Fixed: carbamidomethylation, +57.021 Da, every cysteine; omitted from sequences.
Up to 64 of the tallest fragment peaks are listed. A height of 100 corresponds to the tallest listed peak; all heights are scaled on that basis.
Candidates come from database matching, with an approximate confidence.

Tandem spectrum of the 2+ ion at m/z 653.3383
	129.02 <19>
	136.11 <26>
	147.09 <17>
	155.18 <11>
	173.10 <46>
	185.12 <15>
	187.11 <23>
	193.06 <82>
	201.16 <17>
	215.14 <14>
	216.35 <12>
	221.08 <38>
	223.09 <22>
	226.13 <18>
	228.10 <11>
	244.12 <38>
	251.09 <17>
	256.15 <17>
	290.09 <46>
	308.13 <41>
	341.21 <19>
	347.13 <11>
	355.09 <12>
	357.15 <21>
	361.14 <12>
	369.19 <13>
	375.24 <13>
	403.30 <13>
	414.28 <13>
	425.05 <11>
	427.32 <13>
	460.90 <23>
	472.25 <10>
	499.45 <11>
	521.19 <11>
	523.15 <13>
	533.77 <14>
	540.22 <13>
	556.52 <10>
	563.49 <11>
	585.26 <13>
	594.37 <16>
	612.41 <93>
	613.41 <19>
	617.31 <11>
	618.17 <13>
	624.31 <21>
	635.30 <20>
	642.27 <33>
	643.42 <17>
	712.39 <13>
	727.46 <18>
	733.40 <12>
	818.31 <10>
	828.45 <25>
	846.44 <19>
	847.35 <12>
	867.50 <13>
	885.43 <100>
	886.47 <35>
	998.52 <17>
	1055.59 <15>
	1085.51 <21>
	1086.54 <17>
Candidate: GYSIGTDPTGLPK
Assignment confidence: 0.99
Next best: none found
PTMs: none
Molecular formula: C58H92N14O20
Protein: GED domain-containing protein (A0A3Q7IW55)
Residues: 595-607
Protein's organism: Solanum lycopersicum
Order not fixed by the main ion series: G1-Y2, P8-T9
Labelled peaks:
- y(1)-H2O, 129.02
- imm(Y), 136.11
- y(1), 147.09
- a(2), 193.06
- b(2), 221.08
- y(2)-H2O, 226.13
- y(2), 244.12
- b(3)-H2O, 290.09
- b(3), 308.13
- y(3), 357.15
- y(4), 414.28
- y(6)-H2O, 594.37
- y(6), 612.41
- y(6) 13C, 613.41
- y(7), 727.46
- y(8), 828.45
- y(9), 885.43
- y(9) 13C, 886.47
- y(10), 998.52
- y(11), 1085.51
- y(11) 13C, 1086.54

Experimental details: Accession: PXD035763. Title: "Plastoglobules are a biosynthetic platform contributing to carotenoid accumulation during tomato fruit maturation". The sample derives from Solanum lycopersicum. Plastoglobules were isolated from chloroplasts of mature green tomato fruit and chromoplasts of ripe red fruit. Their proteomes were compared to test whether chromoplast plastoglobules act as a carotenoid biosynthesis platform. Two independent biological replicates were analysed per plastid type. Proteins were subjected to digestion with trypsin. Instrument | Orbitrap Exploris 480. The fragment scans are low resolution (about ±0.5 m/z).